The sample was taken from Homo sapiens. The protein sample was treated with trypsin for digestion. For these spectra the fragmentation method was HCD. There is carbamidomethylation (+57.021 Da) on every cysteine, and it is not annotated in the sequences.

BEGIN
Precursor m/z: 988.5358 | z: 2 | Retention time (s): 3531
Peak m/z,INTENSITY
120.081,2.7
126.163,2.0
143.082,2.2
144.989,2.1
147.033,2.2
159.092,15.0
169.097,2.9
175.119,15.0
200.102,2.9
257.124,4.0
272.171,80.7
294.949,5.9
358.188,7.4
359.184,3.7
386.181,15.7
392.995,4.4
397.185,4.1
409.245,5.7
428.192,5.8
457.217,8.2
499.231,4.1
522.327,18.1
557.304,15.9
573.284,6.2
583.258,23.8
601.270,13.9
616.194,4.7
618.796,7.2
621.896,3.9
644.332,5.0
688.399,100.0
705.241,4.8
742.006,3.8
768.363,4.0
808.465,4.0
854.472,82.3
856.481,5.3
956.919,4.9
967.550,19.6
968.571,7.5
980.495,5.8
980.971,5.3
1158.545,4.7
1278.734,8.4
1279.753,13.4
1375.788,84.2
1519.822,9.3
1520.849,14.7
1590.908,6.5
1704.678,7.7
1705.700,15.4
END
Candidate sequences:
1. AAGWAGSPPTLLPLSPTSPR (99%)
Formula: C90H142N24O26
Calculated mass: 1975.0527 Da
Bonds covered: 12 of 19
Protein match: Very-long-chain (3R)-3-hydroxyacyl-CoA dehydratase 1 (HACD1, B0YJ81)
Residues: 16-35
Stretches of unproven order: G6-S7, P9-L11, P13-L14, P16-S18
Peak identities: y1 (175.119), y2 (272.171), y5 (557.304), y6 (644.332), y8 (854.472), y9 (967.550), y12 (1278.734), y13 (1375.788), y13++ (688.399), y15 (1519.822), b2 (143.082), b3 (200.102), b4 (386.181), b5 (457.217), b7 (601.270), b7-H2O (583.258), a4 (358.188), int. PPTL (409.245), int. PPTLL (522.327), Imm-W (159.092)